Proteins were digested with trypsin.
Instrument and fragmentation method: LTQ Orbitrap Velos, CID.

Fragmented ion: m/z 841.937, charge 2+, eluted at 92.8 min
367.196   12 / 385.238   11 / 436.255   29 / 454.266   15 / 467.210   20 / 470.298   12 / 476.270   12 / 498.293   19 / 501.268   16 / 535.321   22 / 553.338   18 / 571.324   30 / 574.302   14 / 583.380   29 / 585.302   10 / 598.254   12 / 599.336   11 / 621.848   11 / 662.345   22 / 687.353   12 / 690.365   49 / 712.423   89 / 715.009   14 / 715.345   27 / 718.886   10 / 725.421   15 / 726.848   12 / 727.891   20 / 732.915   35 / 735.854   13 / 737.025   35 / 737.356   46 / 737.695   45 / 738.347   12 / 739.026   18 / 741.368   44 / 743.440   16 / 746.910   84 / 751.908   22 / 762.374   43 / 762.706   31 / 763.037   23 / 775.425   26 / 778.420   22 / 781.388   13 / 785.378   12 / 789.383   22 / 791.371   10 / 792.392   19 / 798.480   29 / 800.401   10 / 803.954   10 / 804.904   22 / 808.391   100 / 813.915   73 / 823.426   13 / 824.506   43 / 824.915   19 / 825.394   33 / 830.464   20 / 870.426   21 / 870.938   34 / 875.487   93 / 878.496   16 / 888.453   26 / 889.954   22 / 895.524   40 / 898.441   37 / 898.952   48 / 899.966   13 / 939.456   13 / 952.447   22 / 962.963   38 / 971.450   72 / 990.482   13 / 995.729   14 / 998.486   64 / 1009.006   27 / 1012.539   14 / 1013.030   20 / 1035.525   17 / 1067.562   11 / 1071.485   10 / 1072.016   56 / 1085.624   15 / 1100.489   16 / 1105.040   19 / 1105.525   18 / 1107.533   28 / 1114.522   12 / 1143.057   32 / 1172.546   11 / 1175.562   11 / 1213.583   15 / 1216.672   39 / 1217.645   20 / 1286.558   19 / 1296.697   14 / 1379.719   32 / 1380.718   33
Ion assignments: 467.21 is y(4); 470.30 is b(4); 583.38 is b(5); 598.25 is y(5); 690.37 is b(11)++; 712.42 is b(6); 746.91 is b(12)++; 775.43 is b(13)++; 808.39 is y(7); 875.49 is b(7); 971.45 is y(8); 1085.62 is b(9); 1100.49 is y(9); 1213.58 is y(10); 1216.67 is b(10); 1379.72 is b(11); 1380.72 is b(11) iso1
Likeliest peptide: LKEVLEYPLMYIGD (confidence 0.99)
PTMs: none | Elemental formula: C79H123N15O23S | Calculated mass: 1681.8637 Da | Share of listed intensity explained: 28%